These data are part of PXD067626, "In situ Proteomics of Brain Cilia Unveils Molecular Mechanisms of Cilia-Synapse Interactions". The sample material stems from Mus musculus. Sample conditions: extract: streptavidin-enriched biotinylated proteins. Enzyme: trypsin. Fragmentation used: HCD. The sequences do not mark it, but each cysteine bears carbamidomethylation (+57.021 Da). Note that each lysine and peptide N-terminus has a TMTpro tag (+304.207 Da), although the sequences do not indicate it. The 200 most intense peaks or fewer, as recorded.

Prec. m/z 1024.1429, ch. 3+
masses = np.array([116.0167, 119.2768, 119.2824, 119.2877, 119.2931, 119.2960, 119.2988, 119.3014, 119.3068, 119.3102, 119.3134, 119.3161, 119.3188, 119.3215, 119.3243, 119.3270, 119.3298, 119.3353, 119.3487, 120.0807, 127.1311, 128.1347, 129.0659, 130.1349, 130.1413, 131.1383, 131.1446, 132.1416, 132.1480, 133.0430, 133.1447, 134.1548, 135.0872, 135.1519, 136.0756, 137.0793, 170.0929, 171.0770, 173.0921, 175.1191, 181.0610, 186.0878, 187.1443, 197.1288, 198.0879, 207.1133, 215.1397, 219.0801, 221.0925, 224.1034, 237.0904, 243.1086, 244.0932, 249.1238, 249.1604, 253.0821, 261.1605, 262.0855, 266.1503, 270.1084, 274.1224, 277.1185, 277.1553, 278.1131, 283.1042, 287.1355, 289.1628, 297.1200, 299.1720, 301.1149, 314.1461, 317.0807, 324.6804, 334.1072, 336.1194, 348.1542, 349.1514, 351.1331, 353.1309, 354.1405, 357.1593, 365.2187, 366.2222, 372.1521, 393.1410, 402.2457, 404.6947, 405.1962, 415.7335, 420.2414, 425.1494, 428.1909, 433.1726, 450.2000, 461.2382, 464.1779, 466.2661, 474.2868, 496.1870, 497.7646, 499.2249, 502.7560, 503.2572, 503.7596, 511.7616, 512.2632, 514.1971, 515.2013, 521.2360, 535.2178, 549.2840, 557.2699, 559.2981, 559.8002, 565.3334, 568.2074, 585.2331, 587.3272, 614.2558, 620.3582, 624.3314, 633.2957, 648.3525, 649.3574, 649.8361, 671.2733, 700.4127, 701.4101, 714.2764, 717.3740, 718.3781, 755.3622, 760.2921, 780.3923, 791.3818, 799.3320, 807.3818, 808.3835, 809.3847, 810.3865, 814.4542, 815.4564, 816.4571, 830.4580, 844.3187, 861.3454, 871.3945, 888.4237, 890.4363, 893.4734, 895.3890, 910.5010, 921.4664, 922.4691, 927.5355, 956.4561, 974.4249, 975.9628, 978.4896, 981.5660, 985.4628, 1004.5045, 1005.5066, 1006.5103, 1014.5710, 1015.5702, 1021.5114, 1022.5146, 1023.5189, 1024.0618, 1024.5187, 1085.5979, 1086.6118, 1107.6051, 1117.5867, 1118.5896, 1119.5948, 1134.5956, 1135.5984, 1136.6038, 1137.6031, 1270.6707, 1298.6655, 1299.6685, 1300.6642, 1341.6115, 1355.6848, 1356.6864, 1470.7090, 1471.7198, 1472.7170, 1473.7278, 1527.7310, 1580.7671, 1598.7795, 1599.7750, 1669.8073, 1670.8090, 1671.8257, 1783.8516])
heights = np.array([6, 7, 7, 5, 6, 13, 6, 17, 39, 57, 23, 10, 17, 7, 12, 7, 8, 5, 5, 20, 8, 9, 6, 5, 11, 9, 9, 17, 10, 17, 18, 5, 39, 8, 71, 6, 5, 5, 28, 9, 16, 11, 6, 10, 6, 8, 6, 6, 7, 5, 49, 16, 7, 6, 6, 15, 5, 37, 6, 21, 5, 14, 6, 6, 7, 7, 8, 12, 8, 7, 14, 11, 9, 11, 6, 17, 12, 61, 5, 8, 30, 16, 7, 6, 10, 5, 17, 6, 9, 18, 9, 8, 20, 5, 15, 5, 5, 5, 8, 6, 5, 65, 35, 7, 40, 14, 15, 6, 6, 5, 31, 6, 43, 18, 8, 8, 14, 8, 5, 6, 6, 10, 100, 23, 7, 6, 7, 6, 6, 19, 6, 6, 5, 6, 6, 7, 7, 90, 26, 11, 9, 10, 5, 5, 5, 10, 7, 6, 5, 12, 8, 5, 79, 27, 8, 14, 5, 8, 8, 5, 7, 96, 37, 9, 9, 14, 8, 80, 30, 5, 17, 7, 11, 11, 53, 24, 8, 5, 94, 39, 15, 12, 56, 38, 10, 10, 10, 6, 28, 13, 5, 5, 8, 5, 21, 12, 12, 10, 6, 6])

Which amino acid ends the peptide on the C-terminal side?
Alanine [A].

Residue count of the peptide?
25 amino acid residues.

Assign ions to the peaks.
237.09 is y2; 351.13 is y3; 514.20 is y4; 585.23 is y5; 714.28 is y6; 861.35 is y7; 974.42 is y8; 420.24 is b1; 549.28 is b2; 648.35 is b3; 808.38 is b4; 921.47 is b5; 1022.51 is b6; 1135.60 is b7; 1298.67 is b8; 1355.68 is b9; 1470.71 is b10; 1527.73 is b11; 1598.78 is b12; 1669.81 is b13; 1783.85 is b14; 173.09 is y2-CH4SO; 219.08 is y2-H2O; 287.14 is y3-CH4SO; 334.11 is y3-NH3; 450.20 is y4-CH4SO; 496.19 is y4-H2O; 521.24 is y5-CH4SO; 568.21 is y5-NH3; 844.32 is y7-NH3; 1004.50 is b6-H2O; 1117.59 is b7-H2O; 1580.77 is b12-H2O; 620.36 is a3; 780.39 is a4; 893.47 is a5; 1107.61 is a7; 1270.67 is a8; 129.07 is GA internal; 186.09 is AN internal; 187.14 is LT-CO internal; 197.13 is LT-H2O internal; 215.14 is LT internal; 221.09 is YG internal; 243.11 is NQ internal; 244.09 is DGA internal; 249.12 is FE-CO internal; 249.16 is LY-CO internal; 261.16 is IF internal; 262.09 is NM[Oxidation] internal; 274.12 is CL internal; 277.12 is FE internal; 277.16 is LY internal; 278.11 is YN internal; 299.17 is GQI internal; 301.11 is GDGA internal; 314.15 is ANQ internal; 336.12 is YGD internal; 348.15 is FEA internal; 349.15 is AYN internal; 393.14 is YGDG internal; 425.15 is YNM[Oxidation] internal; 428.19 is NQGQ internal; 461.24 is IFEA internal; 120.08 is imm. F; 133.04 is imm. C(cam); 136.08 is imm. Y; 127.13 is reporter; 128.13 is reporter; 130.13 is reporter; 130.14 is reporter; 131.14 is reporter; 131.14 is reporter; 132.14 is reporter; 132.15 is reporter; 133.14 is reporter; 134.15 is reporter; 135.15 is reporter; 137.08 is imm. Y 13C; 515.20 is y4 13C; 649.36 is b3 13C; 809.38 is b4 13C; 810.39 is b4 13C2; 922.47 is b5 13C; 1005.51 is b6-H2O 13C; 1006.51 is b6-H2O 13C2; 1023.52 is b6 13C; 1024.52 is b6 13C2; 1118.59 is b7-H2O 13C; 1119.59 is b7-H2O 13C2; 1136.60 is b7 13C; 1137.60 is b7 13C2; 1299.67 is b8 13C; 1300.66 is b8 13C2; 1356.69 is b9 13C; 1471.72 is b10 13C; 1472.72 is b10 13C2; 1473.73 is b10 13C3; 1599.78 is b12 13C; 1670.81 is b13 13C; 1671.83 is b13 13C2

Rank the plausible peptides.
DEVCLTLYGDGAANQGQIFEAYNM[Oxidation]A (prob. 99%)

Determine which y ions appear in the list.
y2, y3, y4, y5, y6, y7 and y8.

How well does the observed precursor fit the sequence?
That is an error of +1.6 ppm, since the calculated m/z is 1024.1413.

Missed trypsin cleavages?
There are none.

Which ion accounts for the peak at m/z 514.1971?
You are looking at y4 at m/z 514.1971, which corresponds to the last 4 residues (YNMA), charge 1+.